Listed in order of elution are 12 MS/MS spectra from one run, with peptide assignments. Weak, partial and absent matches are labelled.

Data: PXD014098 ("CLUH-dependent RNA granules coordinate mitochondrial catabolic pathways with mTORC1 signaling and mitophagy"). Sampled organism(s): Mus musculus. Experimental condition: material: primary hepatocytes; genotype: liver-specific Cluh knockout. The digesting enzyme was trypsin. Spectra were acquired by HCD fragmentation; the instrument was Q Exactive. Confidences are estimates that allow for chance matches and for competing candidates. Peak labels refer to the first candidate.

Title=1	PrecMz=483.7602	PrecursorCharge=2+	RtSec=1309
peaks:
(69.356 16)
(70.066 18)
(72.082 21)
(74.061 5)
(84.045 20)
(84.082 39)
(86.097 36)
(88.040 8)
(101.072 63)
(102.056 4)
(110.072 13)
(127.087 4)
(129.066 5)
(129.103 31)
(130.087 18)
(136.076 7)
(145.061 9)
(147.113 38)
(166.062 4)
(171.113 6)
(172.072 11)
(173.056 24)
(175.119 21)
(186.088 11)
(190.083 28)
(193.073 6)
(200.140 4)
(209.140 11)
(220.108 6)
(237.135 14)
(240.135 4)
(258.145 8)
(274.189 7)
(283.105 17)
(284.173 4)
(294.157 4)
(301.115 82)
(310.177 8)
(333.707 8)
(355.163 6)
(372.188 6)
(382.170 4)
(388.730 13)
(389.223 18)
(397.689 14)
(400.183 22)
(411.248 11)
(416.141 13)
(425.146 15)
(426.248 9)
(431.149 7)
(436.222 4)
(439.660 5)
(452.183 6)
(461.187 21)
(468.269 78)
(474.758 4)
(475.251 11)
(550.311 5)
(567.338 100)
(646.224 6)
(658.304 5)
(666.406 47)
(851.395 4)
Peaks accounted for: 72.082: imm. V; 84.045: imm. Q-NH3; 88.040: a1; 101.072: imm. Q; 110.072: imm. H; 145.061: a2; 173.056: b2; 175.119: y1; 186.088: int(GQ); 209.140: int(HV-CO); 237.135: int(HV); 274.189: y2; 283.105: b3-H2O; 284.173: y5(2+); 294.157: int(VGH); 301.115: b3; 333.707: y6(2+); 372.188: a4; 382.170: b4-H2O; 389.223: y7-NH3(2+); 400.183: b4; 411.248: y3; 426.248: y8(2+); 468.269: y4; 474.758: parent-H2O(2+); 475.251: parent-NH3(2+); 550.311: y5-NH3; 567.338: y5; 666.406: y6
Proposed sequence: N(deam)GQVVGHVR - confident
Molecular formula: C40H67N15O13 | Intensity explained: 60% | Bond coverage: 8 of 8 | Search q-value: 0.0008 | Taxon: Mus musculus

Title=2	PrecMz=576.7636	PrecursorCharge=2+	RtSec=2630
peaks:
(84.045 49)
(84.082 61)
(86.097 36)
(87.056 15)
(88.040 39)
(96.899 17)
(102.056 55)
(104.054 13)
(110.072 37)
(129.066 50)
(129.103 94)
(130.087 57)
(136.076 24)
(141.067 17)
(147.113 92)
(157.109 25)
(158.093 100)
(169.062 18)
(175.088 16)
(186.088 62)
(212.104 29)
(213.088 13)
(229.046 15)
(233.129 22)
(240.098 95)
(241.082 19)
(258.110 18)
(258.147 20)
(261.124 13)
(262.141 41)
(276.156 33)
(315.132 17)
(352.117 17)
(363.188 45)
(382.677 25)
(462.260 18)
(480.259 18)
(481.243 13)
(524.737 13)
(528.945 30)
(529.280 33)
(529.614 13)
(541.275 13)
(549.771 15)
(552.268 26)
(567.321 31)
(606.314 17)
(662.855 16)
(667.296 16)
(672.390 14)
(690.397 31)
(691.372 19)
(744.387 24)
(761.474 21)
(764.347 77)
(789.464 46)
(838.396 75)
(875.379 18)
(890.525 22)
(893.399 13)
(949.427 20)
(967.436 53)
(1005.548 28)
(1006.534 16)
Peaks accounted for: 84.045: imm. E-H2O; 84.082: imm. K-NH3; 87.056: a1; 102.056: imm. E; 129.103: y1-H2O; 130.087: y1-NH3; 147.113: y1; 158.093: a2; 169.062: b2-NH3; 186.088: b2; 240.098: int(AEG-H2O); 258.110: int(AEG); 258.147: y2-H2O; 276.156: y2; 315.132: b3; 382.677: y6-NH3(2+); 462.260: y4; 764.347: y6-NH3; 838.396: y7; 949.427: y8-H2O; 967.436: y8
Proposed sequence: NAEGTW(diox)SVEK - probable
Molecular formula: C48H73N13O20 | Intensity explained: 51% | Bond coverage: 5 of 9 | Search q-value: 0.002 | Taxon: Mus musculus

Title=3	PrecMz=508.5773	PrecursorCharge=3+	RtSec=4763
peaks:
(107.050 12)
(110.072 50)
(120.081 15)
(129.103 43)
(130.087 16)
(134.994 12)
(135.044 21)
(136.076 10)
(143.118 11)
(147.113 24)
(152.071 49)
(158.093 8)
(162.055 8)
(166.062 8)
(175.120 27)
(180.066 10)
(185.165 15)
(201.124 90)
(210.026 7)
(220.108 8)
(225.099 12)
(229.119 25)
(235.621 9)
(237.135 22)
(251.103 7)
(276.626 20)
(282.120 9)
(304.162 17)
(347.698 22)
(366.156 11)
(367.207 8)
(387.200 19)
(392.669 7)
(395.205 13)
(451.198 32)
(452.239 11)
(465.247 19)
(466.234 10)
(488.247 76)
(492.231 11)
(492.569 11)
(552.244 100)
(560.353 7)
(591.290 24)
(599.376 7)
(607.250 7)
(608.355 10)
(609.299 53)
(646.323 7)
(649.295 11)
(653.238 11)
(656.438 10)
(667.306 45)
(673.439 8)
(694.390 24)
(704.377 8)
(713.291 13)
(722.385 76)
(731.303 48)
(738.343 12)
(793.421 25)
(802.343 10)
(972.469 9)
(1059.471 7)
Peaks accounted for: 110.072: imm. H; 136.076: imm. Y; 158.093: y1-NH3; 175.120: y1; 201.124: a2; 225.099: int(HS); 229.119: b2; 237.135: int(VH); 282.120: int(HSG); 304.162: y2; 366.156: y5(2+); 392.669: y6-H2O(2+); 395.205: int(HSGL); 465.247: b4; 591.290: b6-H2O; 609.299: b6; 694.390: a7; 704.377: b7-H2O; 713.291: y5-H2O; 722.385: b7; 731.303: y5; 793.421: b8; 802.343: y6; 1059.471: y9
Proposed sequence: DIVHSGLAYTM(diox)ER - probable
Molecular formula: C64H102N18O23S | Intensity explained: 45% | Bond coverage: 7 of 12 | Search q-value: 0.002 | Taxon: Mus musculus

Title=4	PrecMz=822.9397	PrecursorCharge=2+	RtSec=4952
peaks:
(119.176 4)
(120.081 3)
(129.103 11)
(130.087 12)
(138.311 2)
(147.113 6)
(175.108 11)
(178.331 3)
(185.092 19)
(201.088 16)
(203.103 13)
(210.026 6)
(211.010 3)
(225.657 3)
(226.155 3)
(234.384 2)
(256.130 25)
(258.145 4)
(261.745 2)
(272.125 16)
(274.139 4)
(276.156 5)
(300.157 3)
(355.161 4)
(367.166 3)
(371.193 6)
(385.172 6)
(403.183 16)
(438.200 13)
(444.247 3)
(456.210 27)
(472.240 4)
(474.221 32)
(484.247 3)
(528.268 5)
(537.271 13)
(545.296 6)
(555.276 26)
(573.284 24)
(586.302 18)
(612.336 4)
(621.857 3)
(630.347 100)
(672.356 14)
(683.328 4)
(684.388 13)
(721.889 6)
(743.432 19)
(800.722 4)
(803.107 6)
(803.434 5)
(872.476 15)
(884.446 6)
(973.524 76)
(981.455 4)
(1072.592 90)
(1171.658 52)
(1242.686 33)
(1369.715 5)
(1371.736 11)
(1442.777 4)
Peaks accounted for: 129.103: y1-H2O; 130.087: y1-NH3; 147.113: y1; 175.108: a2; 185.092: b2-H2O; 201.088: int(AE); 203.103: b2; 226.155: int(PK); 256.130: b3-H2O; 258.145: y2-H2O; 272.125: int(AEA); 274.139: b3; 276.156: y2; 300.157: int(EAV); 371.193: int(AEAV); 385.172: b4-H2O; 403.183: b4; 456.210: b5-H2O; 474.221: b5; 545.296: a6; 555.276: b6-H2O; 573.284: b6; 612.336: y5-H2O; 621.857: y11(2+); 630.347: y5; 672.356: b7; 721.889: y13(2+); 743.432: y6; 872.476: y7; 884.446: b9-H2O; 973.524: y8; 1072.592: y9; 1171.658: y10; 1242.686: y11; 1369.715: b13; 1371.736: y12; 1442.777: y13
Proposed sequence: TTAEAVVTEIPKEEK - confident
Molecular formula: C71H121N17O27 | Intensity explained: 85% | Bond coverage: 11 of 14 | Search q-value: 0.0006 | Taxon: Mus musculus

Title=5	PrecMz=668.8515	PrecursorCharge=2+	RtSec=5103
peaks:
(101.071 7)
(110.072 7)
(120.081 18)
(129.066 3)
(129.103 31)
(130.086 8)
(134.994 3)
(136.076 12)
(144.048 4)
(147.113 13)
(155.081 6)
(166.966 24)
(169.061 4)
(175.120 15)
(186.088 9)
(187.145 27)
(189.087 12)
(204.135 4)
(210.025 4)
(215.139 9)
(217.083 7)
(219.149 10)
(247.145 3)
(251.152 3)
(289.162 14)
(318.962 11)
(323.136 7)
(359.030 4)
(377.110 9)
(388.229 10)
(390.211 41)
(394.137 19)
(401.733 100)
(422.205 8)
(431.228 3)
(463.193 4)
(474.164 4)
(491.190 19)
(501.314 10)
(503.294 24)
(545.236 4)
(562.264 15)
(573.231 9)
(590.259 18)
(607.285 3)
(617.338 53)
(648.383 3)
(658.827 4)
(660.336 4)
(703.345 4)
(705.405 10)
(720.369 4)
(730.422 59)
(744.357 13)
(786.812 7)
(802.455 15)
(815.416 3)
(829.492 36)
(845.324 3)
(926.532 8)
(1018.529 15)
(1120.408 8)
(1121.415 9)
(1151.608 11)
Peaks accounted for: 101.071: imm. Q; 169.061: b2-NH3; 175.120: y1; 186.088: b2; 187.145: int(IT-CO); 215.139: int(IT); 289.162: y2; 323.136: int(N(-nh3)QP); 390.211: y3; 394.137: b4-NH3; 422.205: int(N(-nh3)QPV); 491.190: b5-NH3; 503.294: y4; 590.259: b6-NH3; 607.285: b6; 617.338: y5; 660.336: parent-NH3(2+); 703.345: b7-NH3; 720.369: b7; 730.422: y6; 829.492: y7
Proposed sequence: GQN(-nh3)QPVLNITNR - possible; GQNQ(-nh3)PVLNITNR - unlikely

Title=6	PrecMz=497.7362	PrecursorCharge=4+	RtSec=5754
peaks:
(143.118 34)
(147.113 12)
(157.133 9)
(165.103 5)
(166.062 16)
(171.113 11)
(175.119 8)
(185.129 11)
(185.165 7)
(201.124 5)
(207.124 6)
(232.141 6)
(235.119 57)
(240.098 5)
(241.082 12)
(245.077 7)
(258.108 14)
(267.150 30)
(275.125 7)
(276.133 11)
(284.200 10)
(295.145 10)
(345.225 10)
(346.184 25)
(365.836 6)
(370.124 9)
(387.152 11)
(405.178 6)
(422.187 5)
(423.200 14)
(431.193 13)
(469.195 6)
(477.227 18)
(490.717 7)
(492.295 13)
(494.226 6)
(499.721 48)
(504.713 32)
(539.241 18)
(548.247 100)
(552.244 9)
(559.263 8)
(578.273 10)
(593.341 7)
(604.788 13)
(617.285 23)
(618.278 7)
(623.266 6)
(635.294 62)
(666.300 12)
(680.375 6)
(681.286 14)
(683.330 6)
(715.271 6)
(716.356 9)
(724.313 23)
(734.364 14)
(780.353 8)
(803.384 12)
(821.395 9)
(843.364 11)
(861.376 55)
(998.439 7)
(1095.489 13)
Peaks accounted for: 147.113: y1; 207.124: int(PH-CO); 235.119: int(PH); 240.098: int(QE-H2O); 258.108: int(QE); 267.150: a2; 275.125: int(HH); 276.133: int(FQ); 295.145: b2; 365.836: y8(3+); 387.152: int(QEE); 405.178: int(FQE); 422.187: y6-H2O(2+); 423.200: b3; 431.193: y6(2+); 490.717: y7-H2O(2+); 494.226: y3; 499.721: y7(2+); 539.241: y8-H2O(2+); 548.247: y8(2+); 552.244: b4; 604.788: y9(2+); 623.266: y4; 681.286: b5; 683.330: b11(2+); 724.313: y5; 780.353: b6; 843.364: y6-H2O; 861.376: y6; 998.439: y7; 1095.489: y8
Proposed sequence: FFQEEVIPHHTEW(diox)EK - probable
Molecular formula: C92H126N22O28 | Intensity explained: 56% | Bond coverage: 12 of 14 | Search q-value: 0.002 | Taxon: Mus musculus

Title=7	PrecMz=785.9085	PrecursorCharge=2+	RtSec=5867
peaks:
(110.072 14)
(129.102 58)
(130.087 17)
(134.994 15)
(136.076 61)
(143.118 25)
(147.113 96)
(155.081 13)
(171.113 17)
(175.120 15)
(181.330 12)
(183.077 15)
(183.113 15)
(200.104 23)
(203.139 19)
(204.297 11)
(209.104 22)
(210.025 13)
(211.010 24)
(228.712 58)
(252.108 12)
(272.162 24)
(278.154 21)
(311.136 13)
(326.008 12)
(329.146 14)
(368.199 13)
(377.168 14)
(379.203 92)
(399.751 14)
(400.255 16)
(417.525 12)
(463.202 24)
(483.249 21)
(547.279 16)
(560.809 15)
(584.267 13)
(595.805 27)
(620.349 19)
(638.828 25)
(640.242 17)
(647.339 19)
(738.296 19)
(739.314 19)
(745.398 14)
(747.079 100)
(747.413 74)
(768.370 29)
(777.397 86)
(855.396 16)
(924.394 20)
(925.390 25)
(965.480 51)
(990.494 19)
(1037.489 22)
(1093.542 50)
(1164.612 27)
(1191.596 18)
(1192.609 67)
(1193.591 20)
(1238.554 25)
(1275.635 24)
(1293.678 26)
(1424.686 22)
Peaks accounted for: 129.102: y1-H2O; 130.087: y1-NH3; 136.076: imm. Y; 147.113: y1; 278.154: y2; 379.203: y3; 483.249: b8(2+); 547.279: b9(2+); 638.828: b11-NH3(2+); 647.339: b11(2+); 745.398: b6; 777.397: parent-NH3(2+); 965.480: b8; 1093.542: b9; 1164.612: a10; 1192.609: b10; 1275.635: b11-H2O; 1293.678: b11; 1424.686: b12
Proposed sequence: RLQAFQ(deam)GYQVTMK - possible; RLQ(deam)AFQGYQVTMK - possible
Taxon: Mus musculus

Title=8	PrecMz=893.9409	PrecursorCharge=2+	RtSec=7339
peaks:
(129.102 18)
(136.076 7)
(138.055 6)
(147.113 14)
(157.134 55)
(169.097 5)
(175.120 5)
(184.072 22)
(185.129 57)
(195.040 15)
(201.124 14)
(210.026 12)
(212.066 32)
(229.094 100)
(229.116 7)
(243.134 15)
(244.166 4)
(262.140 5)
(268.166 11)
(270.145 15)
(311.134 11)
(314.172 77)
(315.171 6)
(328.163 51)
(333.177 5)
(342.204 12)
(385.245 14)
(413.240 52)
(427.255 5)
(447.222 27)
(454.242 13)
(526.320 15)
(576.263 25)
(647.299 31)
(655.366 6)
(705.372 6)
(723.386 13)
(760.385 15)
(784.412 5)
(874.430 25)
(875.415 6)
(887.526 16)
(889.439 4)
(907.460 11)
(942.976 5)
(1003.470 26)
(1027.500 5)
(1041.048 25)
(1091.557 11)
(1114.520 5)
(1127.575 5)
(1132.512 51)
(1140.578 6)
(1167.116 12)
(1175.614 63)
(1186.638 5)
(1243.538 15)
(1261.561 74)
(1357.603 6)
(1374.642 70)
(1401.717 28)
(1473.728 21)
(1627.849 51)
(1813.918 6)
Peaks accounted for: 129.102: y1-H2O; 147.113: y1; 157.134: a2; 185.129: b2; 201.124: int(EV-CO); 229.116: int(EV); 243.134: int(LE); 262.140: y2; 314.172: b3; 315.171: y3-H2O; 333.177: y3; 342.204: int(LEV); 385.245: a4; 413.240: b4; 447.222: y4; 526.320: b5; 576.263: y5; 647.299: y6; 655.366: b6; 760.385: y7; 784.412: b7; 874.430: y8; 1003.470: y9; 1027.500: b9; 1132.512: y10; 1140.578: b10; 1243.538: y11-H2O; 1261.561: y11; 1357.603: y12-NH3; 1374.642: y12
Proposed sequence: ALEVLEEENLAENADK - confident
Molecular formula: C75H123N19O31 | Intensity explained: 55% | Bond coverage: 14 of 15 | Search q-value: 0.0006 | Taxon: Mus musculus

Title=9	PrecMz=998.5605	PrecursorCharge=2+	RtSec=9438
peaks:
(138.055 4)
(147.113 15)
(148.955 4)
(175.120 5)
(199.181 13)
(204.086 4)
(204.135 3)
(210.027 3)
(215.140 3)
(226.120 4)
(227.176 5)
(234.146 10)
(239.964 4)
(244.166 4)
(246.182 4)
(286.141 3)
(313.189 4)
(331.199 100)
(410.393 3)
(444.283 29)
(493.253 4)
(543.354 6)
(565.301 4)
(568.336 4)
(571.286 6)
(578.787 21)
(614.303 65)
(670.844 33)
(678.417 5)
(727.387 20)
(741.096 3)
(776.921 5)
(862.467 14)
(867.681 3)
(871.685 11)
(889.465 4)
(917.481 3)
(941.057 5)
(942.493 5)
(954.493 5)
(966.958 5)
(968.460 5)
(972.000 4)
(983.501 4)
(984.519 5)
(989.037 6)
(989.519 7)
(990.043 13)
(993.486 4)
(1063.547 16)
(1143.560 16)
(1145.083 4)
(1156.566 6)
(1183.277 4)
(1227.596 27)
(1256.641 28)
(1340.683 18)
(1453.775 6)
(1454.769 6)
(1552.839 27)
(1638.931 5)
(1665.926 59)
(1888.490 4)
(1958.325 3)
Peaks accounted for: 147.113: y1; 199.181: int(IL-CO); 227.176: int(IL); 234.146: y2; 286.141: b3; 313.189: y3-H2O; 331.199: y3; 444.283: y4; 543.354: y5; 578.787: b11(2+); 614.303: b12(2+); 670.844: b13(2+); 727.387: b14(2+); 776.921: b15(2+); 941.057: y18(2+); 990.043: parent-NH3(2+); 1156.566: b11; 1227.596: b12; 1340.683: b13; 1453.775: b14; 1454.769: b14 M+1; 1552.839: b15; 1665.926: b16
Proposed sequence: DAVIQ(deam)NTRDAAAILVLPSK - likely; DAVIQN(deam)TRDAAAILVLPSK - unlikely
Taxon: Mus musculus

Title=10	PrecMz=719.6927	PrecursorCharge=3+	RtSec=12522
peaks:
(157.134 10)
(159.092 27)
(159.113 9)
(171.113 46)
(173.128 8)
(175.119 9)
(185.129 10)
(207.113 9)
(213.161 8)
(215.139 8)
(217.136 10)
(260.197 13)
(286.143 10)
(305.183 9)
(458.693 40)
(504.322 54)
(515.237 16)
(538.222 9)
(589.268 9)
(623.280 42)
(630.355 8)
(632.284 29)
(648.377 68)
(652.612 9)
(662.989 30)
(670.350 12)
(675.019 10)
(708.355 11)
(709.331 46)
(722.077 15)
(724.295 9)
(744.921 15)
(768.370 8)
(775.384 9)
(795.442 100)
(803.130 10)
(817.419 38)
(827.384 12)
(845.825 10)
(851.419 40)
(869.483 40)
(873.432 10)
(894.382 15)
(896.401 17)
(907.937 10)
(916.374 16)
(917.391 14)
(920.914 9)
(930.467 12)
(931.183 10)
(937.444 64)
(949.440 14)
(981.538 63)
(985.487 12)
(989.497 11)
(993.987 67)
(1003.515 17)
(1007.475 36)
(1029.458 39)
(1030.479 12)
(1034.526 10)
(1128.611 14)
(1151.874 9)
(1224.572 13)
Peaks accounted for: 171.113: b2; 213.161: int(VI); 260.197: y2; 286.143: int(IGD); 458.693: b9(2+); 504.322: y4; 515.237: b10(2+); 623.280: b12-H2O(2+); 630.355: y6-H2O; 632.284: b12(2+); 648.377: y6; 662.989: y18(3+); 795.442: y7; 827.384: b16(2+); 851.419: y15(2+); 916.374: b9; 937.444: y17(2+); 949.440: b18(2+); 981.538: y9; 993.987: y18(2+); 1029.458: b10; 1034.526: y19-H2O(2+); 1128.611: y10
Proposed sequence: AVIGDHGDEIFSVFGSPFLK plus a sodium ion in place of a proton (+21.982 Da), site not determined - probable
Taxon: Mus musculus

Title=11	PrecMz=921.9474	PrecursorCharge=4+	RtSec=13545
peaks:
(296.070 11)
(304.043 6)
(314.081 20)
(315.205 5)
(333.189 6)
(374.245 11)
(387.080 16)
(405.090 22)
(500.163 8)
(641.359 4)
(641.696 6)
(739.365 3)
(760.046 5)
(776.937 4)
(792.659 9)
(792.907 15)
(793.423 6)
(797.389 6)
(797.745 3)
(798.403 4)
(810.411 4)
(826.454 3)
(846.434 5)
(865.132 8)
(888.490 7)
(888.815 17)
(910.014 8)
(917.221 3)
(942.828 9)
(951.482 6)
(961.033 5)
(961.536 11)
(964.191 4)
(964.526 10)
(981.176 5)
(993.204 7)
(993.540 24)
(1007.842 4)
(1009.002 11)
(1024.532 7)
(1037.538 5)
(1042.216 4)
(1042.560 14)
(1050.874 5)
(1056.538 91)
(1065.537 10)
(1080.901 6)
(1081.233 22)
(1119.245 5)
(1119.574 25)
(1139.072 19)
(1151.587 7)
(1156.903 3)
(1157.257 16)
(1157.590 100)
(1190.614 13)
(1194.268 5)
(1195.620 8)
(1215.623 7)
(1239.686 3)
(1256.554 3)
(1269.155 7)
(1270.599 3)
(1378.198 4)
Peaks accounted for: 304.043: b2; 387.080: b3-H2O; 405.090: b3; 500.163: b4-H2O; 641.359: y10(2+); 776.937: y13(2+); 810.411: y20(3+); 942.828: y23(3+); 981.176: y24(3+); 1056.538: y26(3+); 1151.587: y9-NH3; 1157.590: y19-H2O(2+); 1256.554: b10
Proposed sequence: C(pyrocam)C(cam)TLPEDQRLPC(cam)VEDYLSAILNRVC(cam)LLHEK - possible

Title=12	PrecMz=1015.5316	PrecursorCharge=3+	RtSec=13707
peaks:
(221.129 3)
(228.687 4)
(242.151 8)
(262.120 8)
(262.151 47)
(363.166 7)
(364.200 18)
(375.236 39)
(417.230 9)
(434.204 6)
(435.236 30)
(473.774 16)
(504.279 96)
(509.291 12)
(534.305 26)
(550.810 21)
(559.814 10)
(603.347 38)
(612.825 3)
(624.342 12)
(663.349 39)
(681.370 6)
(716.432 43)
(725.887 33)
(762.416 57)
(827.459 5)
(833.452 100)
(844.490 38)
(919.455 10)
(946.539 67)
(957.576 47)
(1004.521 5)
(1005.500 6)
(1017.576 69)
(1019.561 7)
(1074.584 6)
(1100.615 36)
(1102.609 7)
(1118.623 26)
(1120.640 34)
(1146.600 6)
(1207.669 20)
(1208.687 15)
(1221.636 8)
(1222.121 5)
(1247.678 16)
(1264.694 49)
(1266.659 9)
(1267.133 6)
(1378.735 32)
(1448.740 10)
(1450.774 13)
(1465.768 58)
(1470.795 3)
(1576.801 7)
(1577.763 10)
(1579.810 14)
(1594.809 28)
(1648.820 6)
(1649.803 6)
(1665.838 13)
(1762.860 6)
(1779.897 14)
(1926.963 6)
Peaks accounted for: 242.151: int(LQ); 262.120: int(FN); 262.151: y2; 363.166: int(TFN); 364.200: b3; 375.236: y3; 417.230: b8(2+); 434.204: int(ATFN); 435.236: b4; 473.774: b9(2+); 504.279: y4; 509.291: b10(2+); 534.305: b5; 550.810: b11-H2O(2+); 559.814: b11(2+); 603.347: y5; 624.342: b12-H2O(2+); 663.349: b6; 681.370: b13-H2O(2+); 716.432: y6; 725.887: b14(2+); 762.416: b7; 827.459: y7-NH3; 833.452: b8; 844.490: y7; 919.455: b18(2+); 946.539: b9; 957.576: y8; 1005.500: y18-H2O(2+); 1017.576: b10; 1100.615: b11-H2O; 1118.623: b11; 1120.640: y9; 1207.669: y10; 1247.678: b12-H2O; 1264.694: y11; 1378.735: y12; 1448.740: y13-NH3; 1450.774: b14; 1465.768: y13; 1576.801: y14-H2O; 1579.810: b15; 1594.809: y14; 1665.838: y15; 1779.897: y16; 1926.963: y17
Proposed sequence: (fo)-VVHAVEVALATFNAESNGSYLQLVEISR - likely